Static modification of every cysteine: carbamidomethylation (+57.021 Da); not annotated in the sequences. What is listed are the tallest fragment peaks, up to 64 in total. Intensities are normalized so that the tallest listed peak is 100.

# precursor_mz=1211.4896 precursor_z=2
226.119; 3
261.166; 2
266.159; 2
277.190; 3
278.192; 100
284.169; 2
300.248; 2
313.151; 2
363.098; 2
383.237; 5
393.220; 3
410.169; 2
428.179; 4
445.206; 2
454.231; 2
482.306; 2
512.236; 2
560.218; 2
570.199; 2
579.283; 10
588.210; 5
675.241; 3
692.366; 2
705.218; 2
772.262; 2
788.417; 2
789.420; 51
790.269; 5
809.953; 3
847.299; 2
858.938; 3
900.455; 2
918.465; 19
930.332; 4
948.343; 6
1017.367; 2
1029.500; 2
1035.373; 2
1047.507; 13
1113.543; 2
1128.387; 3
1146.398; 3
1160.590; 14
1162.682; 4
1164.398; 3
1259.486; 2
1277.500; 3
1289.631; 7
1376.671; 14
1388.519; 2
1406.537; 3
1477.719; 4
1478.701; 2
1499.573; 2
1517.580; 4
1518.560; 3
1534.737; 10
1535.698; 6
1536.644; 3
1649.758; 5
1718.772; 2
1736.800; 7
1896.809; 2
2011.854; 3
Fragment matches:
  278.192 y2
  789.420 y7
  918.465 y8
  1376.671 y12
  1160.590 y10
  1047.507 y9
  579.283 y5
  1534.737 y14
  1736.800 y16
  1289.631 y11
  948.343 b10-98
  790.269 b8-98
  1649.758 y15
  588.210 b6-98
  1477.719 y13
  428.179 b5-98
  1406.537 b14-98
  1277.500 b13-98
  393.220 y3
  675.241 b7-98
  226.119 b3-18
  2011.854 y18
  313.151 b4-98
  900.455 y8-18
  1718.772 y16-18
  1896.809 y17
  692.366 y6
  261.166 y2-17
  1029.500 y9-18
  1035.373 b11-98
  363.098 int. DCS
  512.236 int. PLGED
Best hit: GSVS[+79.9663]DCSDGTSELEEPLGEDPR[+6.0201]
Match confidence: 0.65
Other contenders: GS[+79.9663]VSDCSDGTSELEEPLGEDPR[+6.0201] [0.30]
Localization is not certain.
Protein: ETS domain-containing transcription factor ERF (ERF, P50548)
Location: 184-205

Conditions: Sample organism: Homo sapiens. Sample conditions: strain: Jurkat (CD22BBz CAR clone) co-incubated with NALM6; material: cells; time: 15 min co-incubation; extract: phosphopeptides (TiO2 and Fe-NTA enrichment); fraction: high pH fraction 5. The peptides result from digestion with trypsin. MS/MS on Q Exactive HF-X, fragmentation by HCD.